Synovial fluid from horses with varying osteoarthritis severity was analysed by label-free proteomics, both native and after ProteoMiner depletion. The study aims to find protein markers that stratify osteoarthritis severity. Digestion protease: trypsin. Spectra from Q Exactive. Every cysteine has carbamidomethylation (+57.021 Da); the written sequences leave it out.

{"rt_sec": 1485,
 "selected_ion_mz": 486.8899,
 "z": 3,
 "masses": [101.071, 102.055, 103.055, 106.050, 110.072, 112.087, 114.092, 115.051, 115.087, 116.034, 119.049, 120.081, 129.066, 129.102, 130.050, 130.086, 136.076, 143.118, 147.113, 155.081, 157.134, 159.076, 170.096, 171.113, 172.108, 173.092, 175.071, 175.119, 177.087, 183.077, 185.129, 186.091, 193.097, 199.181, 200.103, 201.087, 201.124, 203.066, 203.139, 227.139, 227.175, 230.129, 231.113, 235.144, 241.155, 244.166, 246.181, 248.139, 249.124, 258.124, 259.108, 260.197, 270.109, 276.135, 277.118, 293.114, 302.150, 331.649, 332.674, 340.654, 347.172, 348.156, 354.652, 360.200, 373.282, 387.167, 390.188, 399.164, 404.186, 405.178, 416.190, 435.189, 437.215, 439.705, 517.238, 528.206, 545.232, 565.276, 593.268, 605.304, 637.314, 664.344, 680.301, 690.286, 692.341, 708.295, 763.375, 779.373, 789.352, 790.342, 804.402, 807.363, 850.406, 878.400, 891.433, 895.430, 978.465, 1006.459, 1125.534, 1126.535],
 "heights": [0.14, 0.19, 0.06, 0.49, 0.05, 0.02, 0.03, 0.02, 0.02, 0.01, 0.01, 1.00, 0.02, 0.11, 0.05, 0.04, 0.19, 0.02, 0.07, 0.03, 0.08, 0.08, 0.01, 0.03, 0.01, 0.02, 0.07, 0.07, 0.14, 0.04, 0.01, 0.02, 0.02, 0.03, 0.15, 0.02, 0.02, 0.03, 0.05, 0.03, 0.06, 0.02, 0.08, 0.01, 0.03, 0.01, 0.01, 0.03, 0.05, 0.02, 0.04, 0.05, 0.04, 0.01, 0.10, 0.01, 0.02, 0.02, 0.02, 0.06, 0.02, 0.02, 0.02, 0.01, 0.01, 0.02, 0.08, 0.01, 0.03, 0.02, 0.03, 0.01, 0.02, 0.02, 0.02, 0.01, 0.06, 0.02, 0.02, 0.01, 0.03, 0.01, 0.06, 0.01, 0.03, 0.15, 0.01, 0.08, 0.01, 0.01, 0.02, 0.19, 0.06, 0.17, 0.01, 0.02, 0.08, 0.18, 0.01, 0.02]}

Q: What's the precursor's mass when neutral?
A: 1457.648 Da [(m/z − 1.00728) × 3].

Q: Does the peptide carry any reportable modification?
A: No.

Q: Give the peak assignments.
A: 106.050 y1, 177.087 y2, 203.066 b2, 416.190 b4, 545.232 b5, 708.295 b6, 354.652 b6++, 807.363 b7, 404.186 b7++, 878.400 b8, 439.705 b8++, 1006.459 b9, 159.076 y2-H2O, 435.189 y4-H2O, 399.164 b4-NH3, 528.206 b5-NH3, 690.286 b6-H2O, 789.352 b7-H2O, 790.342 b7-NH3, 175.071 a2, 517.238 a5, 680.301 a6, 779.373 a7, 850.406 a8, 978.465 a9, 143.118 int. VA-CO, 171.113 int. VA, 172.108 int. AQ-CO, 173.092 int. EA-CO, 183.077 int. EA-H2O, 200.103 int. AQ, 201.087 int. EA, 248.139 int. QF-CO, 249.124 int. FE-CO, 259.108 int. FE-H2O, 276.135 int. QF, 277.118 int. FE, 293.114 int. EY, 347.172 int. AQF, 348.156 int. FEA, 387.167 int. QFE-H2O, 405.178 int. QFE, 101.071 imm Q, 102.055 imm E, 112.087 imm R-NH3, 120.081 imm F, 136.076 imm Y

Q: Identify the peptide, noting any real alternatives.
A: DSGREYVAQFEAS
Confidence in the match: secure, 99%

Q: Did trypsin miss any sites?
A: The count is 1, after R4.

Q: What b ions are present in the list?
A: b2, b4, b5, b6, b7, b8 and b9.

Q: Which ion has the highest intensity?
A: The peak at m/z 120.081 comes from imm F, that is, the immonium ion of phenylalanine.

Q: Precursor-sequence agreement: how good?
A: Expected m/z 486.8880; deviation +3.8 ppm.